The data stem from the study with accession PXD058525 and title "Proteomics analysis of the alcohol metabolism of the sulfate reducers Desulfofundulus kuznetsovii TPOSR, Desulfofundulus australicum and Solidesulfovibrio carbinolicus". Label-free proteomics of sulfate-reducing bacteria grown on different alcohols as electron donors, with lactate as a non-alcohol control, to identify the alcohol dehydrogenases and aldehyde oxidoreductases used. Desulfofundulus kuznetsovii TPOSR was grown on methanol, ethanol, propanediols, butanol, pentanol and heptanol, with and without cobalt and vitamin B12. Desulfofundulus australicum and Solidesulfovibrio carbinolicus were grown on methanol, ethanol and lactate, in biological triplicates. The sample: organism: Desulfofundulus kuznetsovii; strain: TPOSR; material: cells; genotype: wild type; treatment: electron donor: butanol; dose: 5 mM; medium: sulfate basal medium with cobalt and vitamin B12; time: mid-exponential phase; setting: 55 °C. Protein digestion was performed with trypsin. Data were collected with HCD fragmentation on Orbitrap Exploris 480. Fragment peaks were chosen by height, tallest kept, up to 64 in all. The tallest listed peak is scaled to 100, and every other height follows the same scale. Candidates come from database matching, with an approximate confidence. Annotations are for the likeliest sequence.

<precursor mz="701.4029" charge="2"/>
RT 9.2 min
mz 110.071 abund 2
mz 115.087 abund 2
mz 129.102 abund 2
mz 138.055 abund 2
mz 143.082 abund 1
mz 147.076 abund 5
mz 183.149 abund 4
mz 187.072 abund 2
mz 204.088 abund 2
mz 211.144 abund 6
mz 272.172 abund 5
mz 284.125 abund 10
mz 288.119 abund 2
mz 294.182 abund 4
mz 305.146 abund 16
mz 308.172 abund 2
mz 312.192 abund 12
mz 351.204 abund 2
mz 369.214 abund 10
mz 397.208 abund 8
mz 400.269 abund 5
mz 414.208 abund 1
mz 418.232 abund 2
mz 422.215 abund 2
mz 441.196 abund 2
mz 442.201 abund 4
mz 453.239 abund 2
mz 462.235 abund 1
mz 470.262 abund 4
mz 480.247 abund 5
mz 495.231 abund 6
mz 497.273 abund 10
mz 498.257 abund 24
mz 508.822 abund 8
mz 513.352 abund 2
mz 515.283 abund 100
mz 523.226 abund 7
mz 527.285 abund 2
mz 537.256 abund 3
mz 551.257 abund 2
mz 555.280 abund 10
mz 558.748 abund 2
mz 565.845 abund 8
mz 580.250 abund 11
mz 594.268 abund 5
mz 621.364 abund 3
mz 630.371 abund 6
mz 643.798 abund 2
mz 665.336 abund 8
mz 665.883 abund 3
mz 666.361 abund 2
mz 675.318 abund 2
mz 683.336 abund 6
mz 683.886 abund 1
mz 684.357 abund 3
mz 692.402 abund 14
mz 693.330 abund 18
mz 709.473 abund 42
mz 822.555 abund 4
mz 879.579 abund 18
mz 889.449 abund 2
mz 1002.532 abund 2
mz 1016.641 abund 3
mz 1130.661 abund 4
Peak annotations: y(6) 709.47, y(8) 879.58, b(8) 693.33, prec-H2O++ 692.40, b(7) 580.25, y(9)++ 508.82, y(11)++ 565.85, a(8) 665.34, b(6) 523.23, a(6) 495.23, y(12)++ 630.37, y(2) 272.17, y(3) 400.27, y(7) 822.56, y(13)++ 665.88, y(9) 1016.64, y(12)-H2O++ 621.36, a(2) 115.09, b(11) 1002.53, y(4) 513.35, b(10) 889.45, immonium H 110.07, b(8)-H2O 675.32, internal HGI 308.17, b(2) 143.08
Best match: AAEGGHGIPVIKPR, probability 99%
Theoretical neutral mass: 1400.7888 Da
Precursor mass error: +1.7 ppm
Matched intensity: 39%
Cleavages seen: 10 of 13
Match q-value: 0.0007
Measured neutral mass: 1400.791 Da
Cleavage: one end was not made by the enzyme
Order taken from the database: P9-V10, P13-R14